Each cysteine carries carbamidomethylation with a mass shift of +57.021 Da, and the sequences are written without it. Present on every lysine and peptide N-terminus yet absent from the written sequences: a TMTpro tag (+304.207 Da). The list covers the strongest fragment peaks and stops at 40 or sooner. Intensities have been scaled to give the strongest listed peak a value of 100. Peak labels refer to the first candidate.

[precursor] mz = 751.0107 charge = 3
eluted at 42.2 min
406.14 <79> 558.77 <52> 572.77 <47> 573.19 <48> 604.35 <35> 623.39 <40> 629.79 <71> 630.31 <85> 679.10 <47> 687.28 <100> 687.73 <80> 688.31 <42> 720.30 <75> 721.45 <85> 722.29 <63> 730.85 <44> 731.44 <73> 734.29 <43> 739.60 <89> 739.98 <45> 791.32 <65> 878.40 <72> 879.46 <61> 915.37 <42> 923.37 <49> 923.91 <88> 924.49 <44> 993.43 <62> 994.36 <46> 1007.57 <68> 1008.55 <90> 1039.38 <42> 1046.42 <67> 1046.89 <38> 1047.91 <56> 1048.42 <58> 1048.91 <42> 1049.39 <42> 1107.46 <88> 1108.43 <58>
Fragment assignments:
mz,ion
406.14,y3 +CAR
720.30,y7
791.32,y8 +A
878.40,y9 +S
993.43,y10 +D
1107.46,y11 +N
1007.57,b6
572.77,b7++ +H
629.79,b8++ +N
687.28,b9++ +D
730.85,b10++ +S
923.37,b15++
994.36,y10 isotope
1108.43,y11 isotope
Top hit: VLTCNDHNDSAGAADCAR, 99%
Modifications: only the fixed ones
Monoisotopic mass: 2250.0078 Da
Backbone bonds with an ion: 7 of 17
Organism: Streptomyces formicae

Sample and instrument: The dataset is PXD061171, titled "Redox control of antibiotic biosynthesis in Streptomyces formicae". The sample under study is from Streptomyces formicae. Conditions of this sample: material: whole-cell biomass; medium: SFM agar; time: 5 days growth. Proteins were digested with trypsin. The instrument was Orbitrap Eclipse, and the fragmentation method was CID. Fragment m/z values are accurate only to about 0.5.